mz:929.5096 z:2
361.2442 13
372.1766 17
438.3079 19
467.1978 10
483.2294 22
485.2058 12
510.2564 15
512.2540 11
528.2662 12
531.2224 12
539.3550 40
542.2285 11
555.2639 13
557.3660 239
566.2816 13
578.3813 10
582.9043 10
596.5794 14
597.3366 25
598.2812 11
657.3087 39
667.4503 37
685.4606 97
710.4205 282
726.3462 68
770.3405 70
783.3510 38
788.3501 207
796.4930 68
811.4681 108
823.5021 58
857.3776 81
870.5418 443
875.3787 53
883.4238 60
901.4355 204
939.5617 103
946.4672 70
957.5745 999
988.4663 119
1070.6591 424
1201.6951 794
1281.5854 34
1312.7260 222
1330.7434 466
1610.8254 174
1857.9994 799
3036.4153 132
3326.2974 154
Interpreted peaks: 361.2442 [y3], 557.3660 [y5], 685.4606 [y6], 870.5418 [y8], 957.5745 [y9], 1070.6591 [y10], 1201.6951 [y11], 1330.7434 [y12], 528.2662 [b5], 657.3087 [b6], 788.3501 [b7], 901.4355 [b8], 988.4663 [b9], 539.3550 [y5-H2O], 667.4503 [y6-H2O], 796.4930 [y7-NH3], 939.5617 [y9-H2O], 1312.7260 [y12-H2O], 510.2564 [b5-H2O], 770.3405 [b7-H2O], 883.4238 [b8-H2O], 1857.9994 [precursor], 372.1766 [internal EEL], 438.3079 [internal KPVI]
Peptide call: GVEELEMISGQKPVITK
Est. probability: 0.99
Lower-ranked matches: none
Monoisotopic mass: 1856.9918 Da | Intensity explained: 79% | Order not shown by the fragments: G1-L5, G10-Q11, P13-V14, I15-K17

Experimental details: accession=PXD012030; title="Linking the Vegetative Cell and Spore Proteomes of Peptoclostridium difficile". The sample comes from Clostridioides difficile 630. Sample conditions: strain: 630; method: 15N metabolic labelling; ZIC-HILIC fractionation; nanoLC FT-ICR MS/MS. Protein digestion was performed with trypsin.